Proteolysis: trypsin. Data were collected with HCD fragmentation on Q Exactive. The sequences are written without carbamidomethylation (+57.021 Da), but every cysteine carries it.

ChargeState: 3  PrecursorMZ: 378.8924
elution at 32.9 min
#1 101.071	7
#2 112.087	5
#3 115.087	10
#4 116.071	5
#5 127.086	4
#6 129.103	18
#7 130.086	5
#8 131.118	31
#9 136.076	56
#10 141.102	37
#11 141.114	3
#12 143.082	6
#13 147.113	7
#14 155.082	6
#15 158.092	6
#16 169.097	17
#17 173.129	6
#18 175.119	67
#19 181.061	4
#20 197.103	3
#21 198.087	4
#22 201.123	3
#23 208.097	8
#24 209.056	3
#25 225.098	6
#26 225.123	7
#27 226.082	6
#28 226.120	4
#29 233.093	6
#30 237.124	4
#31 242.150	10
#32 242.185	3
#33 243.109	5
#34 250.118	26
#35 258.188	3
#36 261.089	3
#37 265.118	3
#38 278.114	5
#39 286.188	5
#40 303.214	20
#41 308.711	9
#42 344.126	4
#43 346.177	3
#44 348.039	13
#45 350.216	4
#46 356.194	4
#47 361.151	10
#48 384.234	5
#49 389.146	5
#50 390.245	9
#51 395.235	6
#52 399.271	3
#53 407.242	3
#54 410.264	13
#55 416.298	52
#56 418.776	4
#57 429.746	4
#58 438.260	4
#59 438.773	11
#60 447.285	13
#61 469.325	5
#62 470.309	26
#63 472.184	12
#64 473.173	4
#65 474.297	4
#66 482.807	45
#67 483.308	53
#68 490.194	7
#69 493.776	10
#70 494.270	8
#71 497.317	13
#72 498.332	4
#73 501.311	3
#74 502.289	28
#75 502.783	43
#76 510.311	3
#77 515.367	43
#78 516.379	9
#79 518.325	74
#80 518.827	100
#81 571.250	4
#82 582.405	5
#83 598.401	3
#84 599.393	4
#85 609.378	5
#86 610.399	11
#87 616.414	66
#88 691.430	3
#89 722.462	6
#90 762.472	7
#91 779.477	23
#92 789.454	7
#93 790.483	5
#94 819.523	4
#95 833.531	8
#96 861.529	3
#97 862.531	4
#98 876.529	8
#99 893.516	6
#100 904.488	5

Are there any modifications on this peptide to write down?
Modifications to report: none.

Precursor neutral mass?
It is 1133.655 Da, since (m/z − 1.00728) × 3 gives that value.

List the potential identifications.
LQNYTVLKR (near certain, 99%)

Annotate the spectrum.
y1 +R: 175.12
y2 +K: 303.21
y3 +L: 416.30
y4 +V: 515.37
y4(2+): 258.19
y5 +T: 616.41
y5(2+): 308.71
y6 +Y: 779.48
y6(2+): 390.25
y7 +N: 893.52
b2 +LQ: 242.15
b3 +N: 356.19
y1-NH3: 158.09
y2-NH3: 286.19
y3-NH3: 399.27
y5-H2O: 598.40
y5-NH3: 599.39
y7-H2O(2+): 438.26
y8-H2O(2+): 502.29
y8-NH3(2+): 502.78
b2-NH3: 225.12
immonium Q: 101.07
immonium R-NH3: 112.09
immonium Y: 136.08